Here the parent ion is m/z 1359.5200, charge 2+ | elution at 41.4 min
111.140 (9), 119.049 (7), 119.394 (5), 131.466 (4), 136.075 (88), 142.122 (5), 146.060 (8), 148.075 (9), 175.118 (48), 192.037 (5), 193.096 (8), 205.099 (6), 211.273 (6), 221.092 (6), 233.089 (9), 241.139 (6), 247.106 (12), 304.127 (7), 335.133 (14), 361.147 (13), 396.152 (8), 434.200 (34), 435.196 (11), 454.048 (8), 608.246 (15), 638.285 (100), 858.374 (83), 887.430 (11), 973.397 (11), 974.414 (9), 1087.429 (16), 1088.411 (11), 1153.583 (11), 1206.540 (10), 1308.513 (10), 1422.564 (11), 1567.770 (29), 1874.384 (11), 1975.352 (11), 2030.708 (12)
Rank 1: GAYGGGYGGYDDYNGYN(+0.98)DGYGFGSDR (0.45) / GAYGGGYGGYDDYN(+0.98)GYNDGYGFGSDR (0.20) / GAYGGGYGGYDDYNGYNDGYGFGSDR at M+1 (0.20)
Fragment assignments for the leading candidate:
mz,ion
638.285,y6
136.075,Imm-Y
858.374,y8
175.118,y1
434.200,y4
608.246,b7-H2O
335.133,int. YNG
973.397,y9
1088.411,y10
1422.564,y13
1308.513,y12
193.096,int. YG-CO
221.092,int. YG
205.099,int. GF

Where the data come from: The sample derives from Homo sapiens. Digestion was done with trypsin. These are HCD spectra.